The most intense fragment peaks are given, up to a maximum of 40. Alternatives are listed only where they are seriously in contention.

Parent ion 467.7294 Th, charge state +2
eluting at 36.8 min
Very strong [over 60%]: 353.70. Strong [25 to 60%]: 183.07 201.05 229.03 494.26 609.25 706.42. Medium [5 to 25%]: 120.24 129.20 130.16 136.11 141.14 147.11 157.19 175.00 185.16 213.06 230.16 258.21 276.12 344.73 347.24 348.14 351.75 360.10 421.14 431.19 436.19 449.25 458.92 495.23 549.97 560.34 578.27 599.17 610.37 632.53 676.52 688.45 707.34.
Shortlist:
1. LDPDFAEK 99%
Calculated mass: 933.4444 Da; Backbone bonds with an ion: 6 of 7; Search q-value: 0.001; Precursor neutral mass: 933.444 Da; Stretches of unproven order: L1-D2
What each peak is: y1 at 147.11, a2 at 201.05, b2 at 229.03, y2-H2O at 258.21, y2 at 276.12, y3 at 347.24, y6(2+) at 353.70, p-H2O(2+) at 458.92, y4 at 494.26, y4+i at 495.23, y5 at 609.25, y5+i at 610.37, y6 at 706.42, y6+i at 707.34

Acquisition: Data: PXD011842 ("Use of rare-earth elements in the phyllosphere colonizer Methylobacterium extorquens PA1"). Taxon: Methylorubrum extorquens PA1. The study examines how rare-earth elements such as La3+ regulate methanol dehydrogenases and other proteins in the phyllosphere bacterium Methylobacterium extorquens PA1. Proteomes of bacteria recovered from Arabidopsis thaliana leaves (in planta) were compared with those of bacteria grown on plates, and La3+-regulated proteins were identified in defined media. Sample conditions: strain: PA1; material: bacterial cells. Proteins were subjected to digestion with trypsin. These are HCD spectra acquired on Orbitrap Fusion. Expect fragment mass errors of up to 0.5 m/z.